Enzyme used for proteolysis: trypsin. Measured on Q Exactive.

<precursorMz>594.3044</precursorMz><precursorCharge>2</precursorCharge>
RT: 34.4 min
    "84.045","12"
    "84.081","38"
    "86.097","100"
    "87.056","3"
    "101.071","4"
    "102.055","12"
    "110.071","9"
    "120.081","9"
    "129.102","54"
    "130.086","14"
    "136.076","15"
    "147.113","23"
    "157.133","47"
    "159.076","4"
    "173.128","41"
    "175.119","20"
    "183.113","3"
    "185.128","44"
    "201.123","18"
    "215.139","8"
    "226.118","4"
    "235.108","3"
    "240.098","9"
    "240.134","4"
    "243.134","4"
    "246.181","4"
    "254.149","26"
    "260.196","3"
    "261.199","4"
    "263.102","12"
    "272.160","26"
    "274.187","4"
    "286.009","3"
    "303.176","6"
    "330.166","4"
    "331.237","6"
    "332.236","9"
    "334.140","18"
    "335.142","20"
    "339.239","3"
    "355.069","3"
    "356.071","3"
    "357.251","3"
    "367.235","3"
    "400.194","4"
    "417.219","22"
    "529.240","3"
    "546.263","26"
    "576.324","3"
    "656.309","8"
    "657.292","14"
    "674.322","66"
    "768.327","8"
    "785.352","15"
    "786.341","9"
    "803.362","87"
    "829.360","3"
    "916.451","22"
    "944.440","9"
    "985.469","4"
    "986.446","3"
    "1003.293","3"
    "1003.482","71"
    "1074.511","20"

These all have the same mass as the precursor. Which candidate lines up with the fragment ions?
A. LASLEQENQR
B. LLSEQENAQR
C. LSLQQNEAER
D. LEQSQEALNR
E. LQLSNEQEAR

A - LASLEQENQR. Matched b and y ions by option: 11 for A, 3 for B, 3 for C, 3 for D and 2 for E.

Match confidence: very strong, 99%
Peak identities:
m/z 175.119: y(1) +R
m/z 303.176: y(2) +Q
m/z 417.219: y(3) +N
m/z 546.263: y(4) +E
m/z 674.322: y(5) +Q
m/z 803.362: y(6) +E
m/z 916.451: y(7) +L
m/z 1003.482: y(8) +S
m/z 1074.511: y(9) +A
m/z 185.128: b(2) +LA
m/z 272.160: b(3) +S
m/z 400.194: y(3)-NH3
m/z 529.240: y(4)-NH3
m/z 656.309: y(5)-H2O
m/z 657.292: y(5)-NH3
m/z 785.352: y(6)-H2O
m/z 786.341: y(6)-NH3
m/z 985.469: y(8)-H2O
m/z 986.446: y(8)-NH3
m/z 254.149: b(3)-H2O
m/z 367.235: b(4)-H2O
m/z 157.133: a(2)
m/z 159.076: int AS
m/z 173.128: int SL-CO
m/z 183.113: int SL-H2O
m/z 201.123: int SL
m/z 215.139: int LE-CO
m/z 243.134: int LE
m/z 330.166: int SLE
m/z 84.045: Imm-E-H2O
m/z 86.097: Imm-L/I
m/z 87.056: Imm-N
m/z 101.071: Imm-Q
m/z 102.055: Imm-E